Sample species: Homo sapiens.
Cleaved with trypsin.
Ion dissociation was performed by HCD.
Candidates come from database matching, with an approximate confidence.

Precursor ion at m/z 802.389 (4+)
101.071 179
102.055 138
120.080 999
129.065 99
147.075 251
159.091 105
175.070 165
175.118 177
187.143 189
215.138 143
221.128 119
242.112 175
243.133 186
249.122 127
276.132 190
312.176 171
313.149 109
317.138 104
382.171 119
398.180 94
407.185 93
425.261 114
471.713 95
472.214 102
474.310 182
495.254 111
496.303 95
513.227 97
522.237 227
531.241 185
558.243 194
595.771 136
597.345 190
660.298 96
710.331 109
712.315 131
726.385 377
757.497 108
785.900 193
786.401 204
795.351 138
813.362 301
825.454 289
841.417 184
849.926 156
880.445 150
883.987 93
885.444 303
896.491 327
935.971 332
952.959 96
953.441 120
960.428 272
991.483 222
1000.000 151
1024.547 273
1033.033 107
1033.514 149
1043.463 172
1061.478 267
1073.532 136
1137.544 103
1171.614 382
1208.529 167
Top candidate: RC[+57.0215]PSGPGTFTFQTAQGNDIFQAVETAIHR
Assignment confidence: very strong
Formula: C139H212N42O44S
Calculated monoisotopic mass: 3205.5363 Da
Bond coverage: 20 of 28
Protein: Docking protein 1 (DOK1, Q99704)
Organism: Homo sapiens
Observed mass: 3205.527 Da
Order not fixed by the main ion series: R1-C2, P3-G5, P6-G7, G16-I19, T25-A26
Peak identities: 175.118: y1 | 312.176: y2 | 425.261: y3 | 597.345: y5 | 726.385: y6 | 825.454: y7 | 896.491: y8 | 1024.547: y9 | 1171.614: y10 | 785.900: y14(2+) | 849.926: y15(2+) | 885.444: y16(2+) | 935.971: y17(2+) | 1000.000: y18(2+) | 1073.532: y19(2+) | 317.138: b2 | 558.243: b5 | 712.315: b7 | 813.362: b8 | 407.185: b8(2+) | 960.428: b9 | 1061.478: b10 | 531.241: b10(2+) | 841.417: y15-NH3(2+) | 991.483: y18-NH3(2+) | 242.112: b4-H2O(2+) | 795.351: b8-H2O | 398.180: b8-H2O(2+) | 471.713: b9-H2O(2+) | 1043.463: b10-H2O | 522.237: b10-H2O(2+) | 595.771: b11-H2O(2+) | 660.298: b12-NH3(2+) | 710.331: b13-H2O(2+) | 221.128: internal-TF-CO | 249.122: internal-TF | 276.132: internal-FQ | 313.149: internal-GPGT | 101.071: Imm-Q | 102.055: Imm-E | 120.080: Imm-F | 472.214: b9-H2O(2+) M+1 | 786.401: y14(2+) M+1